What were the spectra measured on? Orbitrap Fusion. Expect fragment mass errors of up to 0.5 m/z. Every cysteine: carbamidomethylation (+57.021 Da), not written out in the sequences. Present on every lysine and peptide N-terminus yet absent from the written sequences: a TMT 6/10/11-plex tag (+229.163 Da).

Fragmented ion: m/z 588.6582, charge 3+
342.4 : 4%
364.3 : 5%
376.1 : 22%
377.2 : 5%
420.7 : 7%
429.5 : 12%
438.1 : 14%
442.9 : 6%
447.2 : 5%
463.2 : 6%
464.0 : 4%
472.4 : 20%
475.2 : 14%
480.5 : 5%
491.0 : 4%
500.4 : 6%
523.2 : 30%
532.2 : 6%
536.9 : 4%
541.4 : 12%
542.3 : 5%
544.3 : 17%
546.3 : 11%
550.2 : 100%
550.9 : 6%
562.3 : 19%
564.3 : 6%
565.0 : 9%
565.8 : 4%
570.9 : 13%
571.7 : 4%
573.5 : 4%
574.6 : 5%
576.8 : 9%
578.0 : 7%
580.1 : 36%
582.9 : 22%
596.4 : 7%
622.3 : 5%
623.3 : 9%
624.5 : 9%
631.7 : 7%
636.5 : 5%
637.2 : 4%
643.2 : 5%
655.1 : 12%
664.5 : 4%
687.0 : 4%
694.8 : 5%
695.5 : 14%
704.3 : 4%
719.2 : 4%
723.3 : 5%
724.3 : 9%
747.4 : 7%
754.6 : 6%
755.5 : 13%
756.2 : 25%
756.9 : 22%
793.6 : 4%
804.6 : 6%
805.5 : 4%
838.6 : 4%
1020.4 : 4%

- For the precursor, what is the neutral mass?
  Neutral mass = 3 × (m/z − 1.00728) = 1762.953 Da.

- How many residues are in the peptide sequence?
  The peptide has 10 residues.

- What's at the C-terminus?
  Lysine (K).

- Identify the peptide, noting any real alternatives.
  NLNRFS[Phospho]TFVK (0.95)

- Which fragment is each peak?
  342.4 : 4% none
364.3 : 5% none
376.1 : 22% y1
377.2 : 5% y1 M+1
420.7 : 7% none
429.5 : 12% none
438.1 : 14% b5²⁺
442.9 : 6% none
447.2 : 5% none
463.2 : 6% none
464.0 : 4% none
472.4 : 20% b6-H3PO4²⁺
475.2 : 14% y2
480.5 : 5% none
491.0 : 4% none
500.4 : 6% none
523.2 : 30% b7-H3PO4²⁺
532.2 : 6% none
536.9 : 4% none
541.4 : 12% none
542.3 : 5% none
544.3 : 17% none
546.3 : 11% none
550.2 : 100% none
550.9 : 6% none
562.3 : 19% none
564.3 : 6% none
565.0 : 9% none
565.8 : 4% none
570.9 : 13% none
571.7 : 4% b7²⁺
573.5 : 4% none
574.6 : 5% none
576.8 : 9% none
578.0 : 7% none
580.1 : 36% none
582.9 : 22% none
596.4 : 7% b8-H3PO4²⁺
622.3 : 5% y3
623.3 : 9% none
624.5 : 9% none
631.7 : 7% none
636.5 : 5% none
637.2 : 4% none
643.2 : 5% none
655.1 : 12% none
664.5 : 4% none
687.0 : 4% none
694.8 : 5% b9²⁺
695.5 : 14% none
704.3 : 4% none
719.2 : 4% none
723.3 : 5% y4
724.3 : 9% none
747.4 : 7% none
754.6 : 6% none
755.5 : 13% none
756.2 : 25% none
756.9 : 22% none
793.6 : 4% none
804.6 : 6% none
805.5 : 4% none
838.6 : 4% none
1020.4 : 4% none

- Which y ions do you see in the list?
  y1, y2, y3 and y4.

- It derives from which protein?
  Sorting nexin-18 (SNX18, Q96RF0), residues 228 to 237.